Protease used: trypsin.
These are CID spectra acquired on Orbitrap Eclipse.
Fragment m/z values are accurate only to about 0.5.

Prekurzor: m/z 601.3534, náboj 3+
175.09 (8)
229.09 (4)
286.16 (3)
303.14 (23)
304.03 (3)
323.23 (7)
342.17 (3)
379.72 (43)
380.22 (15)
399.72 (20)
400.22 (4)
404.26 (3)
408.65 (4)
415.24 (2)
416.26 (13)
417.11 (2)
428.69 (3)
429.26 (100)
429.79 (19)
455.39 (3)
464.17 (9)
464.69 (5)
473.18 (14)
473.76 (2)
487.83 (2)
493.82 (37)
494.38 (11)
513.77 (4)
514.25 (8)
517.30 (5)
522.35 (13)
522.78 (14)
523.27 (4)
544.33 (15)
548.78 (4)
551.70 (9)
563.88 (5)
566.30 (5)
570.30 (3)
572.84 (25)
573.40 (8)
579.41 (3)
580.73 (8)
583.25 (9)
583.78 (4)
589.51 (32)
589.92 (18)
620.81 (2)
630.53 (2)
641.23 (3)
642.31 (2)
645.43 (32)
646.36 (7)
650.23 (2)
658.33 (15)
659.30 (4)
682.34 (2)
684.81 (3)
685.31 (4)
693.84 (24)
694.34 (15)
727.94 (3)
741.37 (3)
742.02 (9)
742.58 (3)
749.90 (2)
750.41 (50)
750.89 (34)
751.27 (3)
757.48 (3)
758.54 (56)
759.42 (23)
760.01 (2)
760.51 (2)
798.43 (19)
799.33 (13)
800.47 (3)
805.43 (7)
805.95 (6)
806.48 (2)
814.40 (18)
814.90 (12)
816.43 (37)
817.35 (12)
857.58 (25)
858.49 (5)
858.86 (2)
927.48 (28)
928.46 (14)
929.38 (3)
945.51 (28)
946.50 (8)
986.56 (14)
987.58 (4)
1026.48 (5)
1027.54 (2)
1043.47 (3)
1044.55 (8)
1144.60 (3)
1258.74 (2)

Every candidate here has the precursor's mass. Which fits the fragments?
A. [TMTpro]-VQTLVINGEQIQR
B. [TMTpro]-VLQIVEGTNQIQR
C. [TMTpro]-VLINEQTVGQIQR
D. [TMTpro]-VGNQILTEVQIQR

Option B: [TMTpro]-VLQIVEGTNQIQR. Count of matched b and y ions: 6 for A, 22 for B, 9 for C and 10 for D.

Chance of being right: 0.99
Annotated peaks:
ion	m/z
y(1)	175.09
y(2)-NH3	286.16
y(2)	303.14
y(6)++	380.22
y(7)-H2O++	399.72
b(1)	404.26
y(7)++	408.65
y(3)	416.26
y(3) 13C	417.11
b(5)++	429.26
y(8)++	473.18
b(6)++	493.82
b(2)	517.30
b(7)++	522.35
y(9)++	522.78
y(4)	544.33
b(8)-H2O++	563.88
b(8)++	572.84
y(10)++	579.41
b(3)	645.43
b(3) 13C	646.36
y(5)	658.33
y(5) 13C	659.30
b(10)++	693.84
b(11)++	750.41
b(4)	758.54
y(7)-H2O	798.43
b(12)++	814.40
y(7)	816.43
y(7) 13C	817.35
b(5)	857.58
b(5) 13C	858.49
y(8)-H2O	927.48
y(8)-H2O 13C	928.46
y(8)	945.51
y(8) 13C	946.50
b(6)	986.56
b(6) 13C	987.58
y(9)	1044.55
b(8)	1144.60
b(9)	1258.74